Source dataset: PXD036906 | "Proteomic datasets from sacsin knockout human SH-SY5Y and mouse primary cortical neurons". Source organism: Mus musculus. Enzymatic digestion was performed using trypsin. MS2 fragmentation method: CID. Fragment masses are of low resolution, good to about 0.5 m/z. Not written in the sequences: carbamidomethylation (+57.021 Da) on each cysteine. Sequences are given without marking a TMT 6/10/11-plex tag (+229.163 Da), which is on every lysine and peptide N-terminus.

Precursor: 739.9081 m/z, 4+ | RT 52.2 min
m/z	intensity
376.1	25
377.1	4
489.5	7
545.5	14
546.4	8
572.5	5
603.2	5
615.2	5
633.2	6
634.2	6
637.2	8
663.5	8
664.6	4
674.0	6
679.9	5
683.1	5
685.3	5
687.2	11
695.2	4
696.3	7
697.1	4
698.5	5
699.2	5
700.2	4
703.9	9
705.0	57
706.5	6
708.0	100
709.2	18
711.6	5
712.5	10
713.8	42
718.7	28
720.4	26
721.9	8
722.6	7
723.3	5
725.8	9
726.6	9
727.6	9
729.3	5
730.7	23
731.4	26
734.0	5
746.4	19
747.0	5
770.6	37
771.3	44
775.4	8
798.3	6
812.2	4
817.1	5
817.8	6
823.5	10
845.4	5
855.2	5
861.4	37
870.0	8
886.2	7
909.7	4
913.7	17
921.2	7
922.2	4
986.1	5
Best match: NTGVSSASRPSPGIPTSPSNLSSGLK [0.90]
Elemental formula: C120[13C]8H216N34[15N]2O43; Theoretical neutral mass: 2955.6031 Da; Precursor mass error: +0.1 ppm; Share of listed intensity explained: 20%
Peak annotations:
- 376.1: y1
- 377.1: y1 M+1
- 489.5: y2
- 545.5: b9^2
- 637.2: b11^2
- 720.4: y5
- 771.3: b14^2
- 775.4: b6
- 870.0: b16^2
- 913.7: b17^2